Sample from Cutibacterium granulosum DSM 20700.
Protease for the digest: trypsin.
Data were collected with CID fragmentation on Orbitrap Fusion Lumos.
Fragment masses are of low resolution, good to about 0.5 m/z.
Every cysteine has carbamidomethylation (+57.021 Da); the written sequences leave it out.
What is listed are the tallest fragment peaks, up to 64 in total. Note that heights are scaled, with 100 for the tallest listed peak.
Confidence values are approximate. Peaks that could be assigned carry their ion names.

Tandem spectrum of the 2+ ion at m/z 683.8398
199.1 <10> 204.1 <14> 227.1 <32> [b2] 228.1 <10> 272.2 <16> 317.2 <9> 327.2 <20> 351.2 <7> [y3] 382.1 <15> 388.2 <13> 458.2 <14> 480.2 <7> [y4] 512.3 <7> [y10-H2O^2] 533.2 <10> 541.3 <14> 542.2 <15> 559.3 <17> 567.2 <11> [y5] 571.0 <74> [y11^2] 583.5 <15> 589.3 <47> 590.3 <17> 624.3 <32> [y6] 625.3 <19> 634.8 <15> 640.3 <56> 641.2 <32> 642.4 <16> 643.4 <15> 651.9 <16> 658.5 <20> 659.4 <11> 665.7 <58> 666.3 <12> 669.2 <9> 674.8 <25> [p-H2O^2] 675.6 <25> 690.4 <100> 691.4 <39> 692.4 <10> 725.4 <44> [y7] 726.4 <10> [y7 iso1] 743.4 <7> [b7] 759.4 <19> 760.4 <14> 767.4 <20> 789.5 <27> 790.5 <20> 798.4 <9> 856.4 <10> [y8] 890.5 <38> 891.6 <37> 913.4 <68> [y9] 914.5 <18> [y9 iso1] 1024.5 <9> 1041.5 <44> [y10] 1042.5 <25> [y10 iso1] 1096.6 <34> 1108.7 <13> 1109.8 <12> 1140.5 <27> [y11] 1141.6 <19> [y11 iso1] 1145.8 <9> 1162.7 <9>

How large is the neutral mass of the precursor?
By the relation M = (m/z − 1.00728) × 2, M is 1365.665 Da.

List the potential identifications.
#1 IIVQGMTGSEGM(ox)K - 0.99

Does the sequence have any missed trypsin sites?
The peptide contains none.

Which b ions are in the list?
b2 and b7.

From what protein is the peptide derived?
Succinate--CoA ligase [ADP-forming] subunit alpha (sucD, U1EX27), residues 11 to 23.

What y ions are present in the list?
y3, y4, y5, y6, y7, y8, y9, y10 and y11.